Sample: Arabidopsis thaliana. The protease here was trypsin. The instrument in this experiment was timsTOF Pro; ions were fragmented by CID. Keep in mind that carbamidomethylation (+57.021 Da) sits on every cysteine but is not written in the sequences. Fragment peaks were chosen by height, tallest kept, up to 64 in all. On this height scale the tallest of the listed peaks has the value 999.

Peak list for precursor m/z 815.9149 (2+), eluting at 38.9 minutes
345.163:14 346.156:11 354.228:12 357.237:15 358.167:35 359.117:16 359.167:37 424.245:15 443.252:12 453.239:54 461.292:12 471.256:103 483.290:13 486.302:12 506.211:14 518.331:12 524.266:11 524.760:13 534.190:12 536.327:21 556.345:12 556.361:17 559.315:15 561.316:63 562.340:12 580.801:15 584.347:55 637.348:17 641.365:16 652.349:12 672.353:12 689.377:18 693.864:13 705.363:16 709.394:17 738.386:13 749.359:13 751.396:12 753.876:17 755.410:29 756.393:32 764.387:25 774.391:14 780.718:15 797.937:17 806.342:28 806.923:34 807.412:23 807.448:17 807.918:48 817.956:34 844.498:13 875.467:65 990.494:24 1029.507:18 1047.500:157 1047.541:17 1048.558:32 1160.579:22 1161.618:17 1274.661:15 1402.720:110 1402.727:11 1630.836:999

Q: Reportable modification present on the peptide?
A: The answer is no.

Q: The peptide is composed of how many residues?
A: Peptide length = 15 residues.

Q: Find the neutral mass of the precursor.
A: 1629.815 Da, the result of (m/z minus 1.00728) times 2.

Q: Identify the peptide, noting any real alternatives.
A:
* EVELLGDWQSGGRGK [99%]

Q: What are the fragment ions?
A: 561.316: y(6), 689.377: y(7), 875.467: y(8), 990.494: y(9), 1047.500: y(10), 524.266: y(10)++, 1160.579: y(11), 580.801: y(11)++, 637.348: y(12)++, 1402.720: y(13), 751.396: y(14)++, 358.167: b(3), 471.256: b(4), 584.347: b(5), 641.365: b(6), 756.393: b(7), 672.353: y(7)-NH3, 1029.507: y(10)-H2O, 453.239: b(4)-H2O, 738.386: b(7)-H2O, 705.363: b(13)-H2O++, 443.252: a(4), 806.923: p-H2O++, 807.412: p-NH3++, 1630.836: p

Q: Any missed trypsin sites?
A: Missed cleavage count: 1; located after R13.